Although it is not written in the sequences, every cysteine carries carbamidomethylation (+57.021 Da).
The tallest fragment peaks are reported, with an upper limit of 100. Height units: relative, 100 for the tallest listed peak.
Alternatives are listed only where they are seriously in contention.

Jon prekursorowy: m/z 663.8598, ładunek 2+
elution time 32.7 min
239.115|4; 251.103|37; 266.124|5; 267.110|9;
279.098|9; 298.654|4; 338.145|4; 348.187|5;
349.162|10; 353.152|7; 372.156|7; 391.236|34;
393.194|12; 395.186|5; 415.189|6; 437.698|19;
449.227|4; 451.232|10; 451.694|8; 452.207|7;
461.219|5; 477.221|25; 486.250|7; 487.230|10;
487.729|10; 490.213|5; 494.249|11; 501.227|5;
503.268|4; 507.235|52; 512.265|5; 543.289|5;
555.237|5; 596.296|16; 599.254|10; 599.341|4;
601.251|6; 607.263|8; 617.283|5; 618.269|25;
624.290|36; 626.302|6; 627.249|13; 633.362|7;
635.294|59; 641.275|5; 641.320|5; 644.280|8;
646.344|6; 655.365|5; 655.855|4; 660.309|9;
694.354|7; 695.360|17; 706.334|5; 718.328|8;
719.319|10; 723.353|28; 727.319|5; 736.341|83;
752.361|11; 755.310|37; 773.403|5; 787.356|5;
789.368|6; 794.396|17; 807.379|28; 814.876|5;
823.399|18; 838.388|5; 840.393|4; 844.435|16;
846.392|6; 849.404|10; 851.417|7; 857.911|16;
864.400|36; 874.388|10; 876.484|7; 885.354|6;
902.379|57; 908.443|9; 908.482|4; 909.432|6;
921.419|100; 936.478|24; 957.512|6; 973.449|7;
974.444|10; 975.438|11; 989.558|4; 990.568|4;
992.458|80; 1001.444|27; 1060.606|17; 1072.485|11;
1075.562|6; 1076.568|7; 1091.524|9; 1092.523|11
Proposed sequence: HEALKDEIPFK, probability 90%
Mods: none | Formula: C61H95N15O18 | Monoisotopic mass: 1325.6980 Da | Precursor mass error: +5.3 ppm | Order not shown by the fragments: H1-E2, K5-D6, P9-K11
Interpreted peaks:
- 239.115: a2
- 267.110: b2
- 338.145: b3
- 391.236: y3
- 451.232: b4
- 633.362: y5
- 694.354: b6
- 823.399: b7
- 876.484: y7
- 908.482: a8
- 936.478: b8
- 1060.606: y9

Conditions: Sampled organism(s): Adineta vaga. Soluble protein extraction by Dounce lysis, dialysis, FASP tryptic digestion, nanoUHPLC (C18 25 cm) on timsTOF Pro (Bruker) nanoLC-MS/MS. Experimental condition: material: whole animal soluble protein extract. Digestion: trypsin. Note that the instrument was timsTOF Pro.